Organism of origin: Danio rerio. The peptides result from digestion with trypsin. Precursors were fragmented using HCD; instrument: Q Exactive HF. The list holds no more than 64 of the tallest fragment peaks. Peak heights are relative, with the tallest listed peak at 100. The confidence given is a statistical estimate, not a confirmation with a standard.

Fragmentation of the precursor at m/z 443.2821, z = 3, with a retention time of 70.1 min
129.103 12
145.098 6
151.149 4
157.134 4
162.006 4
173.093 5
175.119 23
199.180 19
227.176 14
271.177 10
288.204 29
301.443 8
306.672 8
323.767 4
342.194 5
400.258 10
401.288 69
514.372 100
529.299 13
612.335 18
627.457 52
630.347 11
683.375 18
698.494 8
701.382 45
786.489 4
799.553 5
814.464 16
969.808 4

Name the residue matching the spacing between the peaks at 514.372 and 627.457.
The two peaks differ by 113.085; this matches leucine or isoleucine (L/I), residue mass 113.084.

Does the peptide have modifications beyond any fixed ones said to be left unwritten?
No, nothing to report.

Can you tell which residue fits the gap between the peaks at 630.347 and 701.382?
The gap amounts to 71.035; the matching residue is alanine (A) at residue mass 71.037.

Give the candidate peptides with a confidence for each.
#1 KTAVETAILLLR (99%)

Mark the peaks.
145.098 [int. TA-CO]; 173.093 [int. TA]; 175.119 [y1]; 199.180 [int. IL-CO]; 227.176 [int. IL]; 271.177 [y2-NH3]; 288.204 [y2]; 306.672 [b6-H2O²⁺]; 342.194 [b7-H2O²⁺]; 400.258 [b4]; 401.288 [y3]; 514.372 [y4]; 529.299 [b5]; 612.335 [b6-H2O]; 627.457 [y5]; 630.347 [b6]; 683.375 [b7-H2O]; 698.494 [y6]; 701.382 [b7]; 814.464 [b8]

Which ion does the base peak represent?
m/z 514.372 is labelled y4, which refers to the last 4 residues (LLLR), charge 1+.

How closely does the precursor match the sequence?
Since the calculated m/z is 443.2818, the error works out to +0.7 ppm.

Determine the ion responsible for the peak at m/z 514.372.
For m/z 514.372, the assignment is y4: the last 4 residues (LLLR), charge 1+.